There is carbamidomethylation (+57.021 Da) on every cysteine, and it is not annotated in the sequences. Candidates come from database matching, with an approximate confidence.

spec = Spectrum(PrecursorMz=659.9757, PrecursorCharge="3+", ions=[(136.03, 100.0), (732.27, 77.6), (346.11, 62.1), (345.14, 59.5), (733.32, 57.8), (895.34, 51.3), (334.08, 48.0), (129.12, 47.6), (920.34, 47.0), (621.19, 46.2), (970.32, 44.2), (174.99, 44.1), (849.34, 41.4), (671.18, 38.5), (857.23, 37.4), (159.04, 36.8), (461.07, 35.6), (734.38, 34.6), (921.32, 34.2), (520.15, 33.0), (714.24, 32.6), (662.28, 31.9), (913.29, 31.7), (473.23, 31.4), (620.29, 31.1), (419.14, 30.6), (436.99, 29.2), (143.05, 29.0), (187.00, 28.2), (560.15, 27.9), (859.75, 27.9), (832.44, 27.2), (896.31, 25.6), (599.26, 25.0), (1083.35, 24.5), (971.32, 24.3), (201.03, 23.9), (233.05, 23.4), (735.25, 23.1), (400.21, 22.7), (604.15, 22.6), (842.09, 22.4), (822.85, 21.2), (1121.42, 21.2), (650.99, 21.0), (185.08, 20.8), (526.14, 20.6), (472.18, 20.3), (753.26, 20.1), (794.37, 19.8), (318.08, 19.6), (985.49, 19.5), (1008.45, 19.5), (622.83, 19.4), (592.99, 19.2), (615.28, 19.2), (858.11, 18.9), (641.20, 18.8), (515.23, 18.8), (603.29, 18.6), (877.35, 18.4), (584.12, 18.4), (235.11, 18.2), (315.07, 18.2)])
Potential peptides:
1) MEASDHWIIYATVDNGR, probability 99%
Precursor mass error: +0.1 ppm | Backbone bonds with an ion: 11 of 16 | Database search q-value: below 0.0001 | Neutral mass: 1976.905 Da | Residues the ladder does not order: M1-E2, A3-S4, D5-H6, A11-T12, N15-G16
Peak identities: 136.03 [Imm-Y]; 732.27 [y7+]; 346.11 [y3+]; 895.34 [y8+]; 970.32 [b8+]; 174.99 [y1+]; 671.18 [b6+]; 857.23 [b7+]; 159.04 [Imm-W]; 461.07 [y4+]; 419.14 [b4+]; 560.15 [y5+]; 859.75 [y15++]; 896.31 [y8+ M+1]; 1083.35 [b9+]; 971.32 [b8+ M+1]; 233.05 [a2+]; 1121.42 [y10+]; 1008.45 [y9+]; 858.11 [b7+ M+1]; 877.35 [y8-H2O+]

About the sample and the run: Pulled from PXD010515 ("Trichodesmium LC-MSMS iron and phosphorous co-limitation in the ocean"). The biological material was derived from Trichodesmium erythraeum IMS101. Recorded for this sample: strain: IMS101. Proteins were cut into peptides with trypsin. Recorded on Orbitrap Fusion. Expect fragment mass errors of up to 0.5 m/z.